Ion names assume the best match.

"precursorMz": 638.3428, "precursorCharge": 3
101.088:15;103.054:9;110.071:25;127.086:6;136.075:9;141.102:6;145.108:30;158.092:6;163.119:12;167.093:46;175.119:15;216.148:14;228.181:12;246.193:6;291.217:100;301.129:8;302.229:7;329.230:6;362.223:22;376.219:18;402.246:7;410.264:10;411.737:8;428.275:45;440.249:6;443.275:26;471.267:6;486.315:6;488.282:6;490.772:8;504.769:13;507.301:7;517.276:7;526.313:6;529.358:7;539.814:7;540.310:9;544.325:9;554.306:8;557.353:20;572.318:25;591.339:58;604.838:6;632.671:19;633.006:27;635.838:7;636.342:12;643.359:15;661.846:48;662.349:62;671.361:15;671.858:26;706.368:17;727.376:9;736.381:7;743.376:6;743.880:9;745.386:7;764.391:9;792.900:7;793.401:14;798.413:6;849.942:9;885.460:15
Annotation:
291.217  y1
662.349  y8-H2O²⁺
591.339  y3
661.846  b9²⁺
428.275  y2
145.108  intact tag
633.006  prec-NH3³⁺ isotope
443.275  b3
572.318  b4
110.071  Imm-H
632.671  prec-NH3³⁺
706.368  y4
643.359  b5
671.361  y8²⁺
216.148  b1
793.401  y10²⁺ isotope
410.264  y2-H2O
136.075  Imm-Y
544.325  a4
743.880  b10²⁺ isotope
727.376  y9-NH3²⁺
540.310  b7²⁺ isotope
554.306  y6²⁺
301.129  internal-YH
792.900  y10²⁺
539.814  b7²⁺
402.246  internal-K[iTRAQ4plex]E
517.276  internal-K[iTRAQ4plex]ED
635.838  y7²⁺
743.376  b10²⁺
329.230  b2
Possible identities:
- [iTRAQ4plex]-AINEAYK[iTRAQ4plex]EDYHK[iTRAQ4plex] (confident, 99%)
Theoretical neutral mass: 1912.0056 Da; Bond coverage: 11 of 11; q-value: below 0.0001; From protein: Annexin A6 (ANXA6, P08133); Residues: 472-483; Organism: Homo sapiens

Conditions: Material from Homo sapiens was analysed. Sample details: material: brain vessel tissue; groups in itraq mix: control and three intracranial aneurysm subgroups (pooled). Digestion protease: trypsin. Instrument = LTQ Orbitrap; fragmentation = HCD.